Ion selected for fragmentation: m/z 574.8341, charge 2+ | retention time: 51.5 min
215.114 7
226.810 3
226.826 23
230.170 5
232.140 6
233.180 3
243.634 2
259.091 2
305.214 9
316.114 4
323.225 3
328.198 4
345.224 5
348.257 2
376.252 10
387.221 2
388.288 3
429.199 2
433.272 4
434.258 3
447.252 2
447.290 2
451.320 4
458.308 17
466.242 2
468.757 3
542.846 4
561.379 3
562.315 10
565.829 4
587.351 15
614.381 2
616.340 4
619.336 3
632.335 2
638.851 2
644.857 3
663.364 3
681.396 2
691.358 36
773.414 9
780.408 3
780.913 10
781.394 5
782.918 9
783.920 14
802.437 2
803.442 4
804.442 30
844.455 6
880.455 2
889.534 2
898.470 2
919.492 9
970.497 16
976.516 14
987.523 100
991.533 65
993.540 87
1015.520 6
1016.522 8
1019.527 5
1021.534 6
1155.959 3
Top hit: (+304.21)-AGEELLGR
Posterior probability: 0.99
Mods: a TMTpro tag on the N-terminus
Elemental formula: C43[13C]7H86N12[15N]2O16
Calculated mass: 1147.6522 Da
Bonds covered: 6 of 7
Stretches of unproven order: G7-R8
Assigned peaks:
215.114 7 y2-NH3+
226.810 3 ?
226.826 23 ?
230.170 5 ?
232.140 6 y2+
233.180 3 ?
243.634 2 ?
259.091 2 ?
305.214 9 tag ion
316.114 4 int GEE
323.225 3 ?
328.198 4 y3-NH3+
345.224 5 y3+
348.257 2 a1+
376.252 10 b1+
387.221 2 ?
388.288 3 ?
429.199 2 int GEEL
433.272 4 b2+
434.258 3 ?
447.252 2 ?
447.290 2 ?
451.320 4 ?
458.308 17 y4+
466.242 2 ?
468.757 3 ?
542.846 4 ?
561.379 3 ?
562.315 10 b3+
565.829 4 parent-H2O++
587.351 15 y5+
614.381 2 ?
616.340 4 ?
619.336 3 ?
632.335 2 ?
638.851 2 ?
644.857 3 ?
663.364 3 a4+
681.396 2 ?
691.358 36 b4+
773.414 9 y7+
780.408 3 ?
780.913 10 ?
781.394 5 ?
782.918 9 ?
783.920 14 ?
802.437 2 ?
803.442 4 ?
804.442 30 b5+
844.455 6 ?
880.455 2 ?
889.534 2 ?
898.470 2 ?
919.492 9 ?
970.497 16 ?
976.516 14 ?
987.523 100 ?
991.533 65 ?
993.540 87 ?
1015.520 6 ?
1016.522 8 ?
1019.527 5 ?
1021.534 6 ?
1155.959 3 ?

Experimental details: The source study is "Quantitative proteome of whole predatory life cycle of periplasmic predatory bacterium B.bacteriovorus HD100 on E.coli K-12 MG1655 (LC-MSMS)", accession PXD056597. Biological source: Bdellovibrio bacteriovorus HD100. Digest: trypsin. Acquisition was done on Orbitrap Fusion Lumos.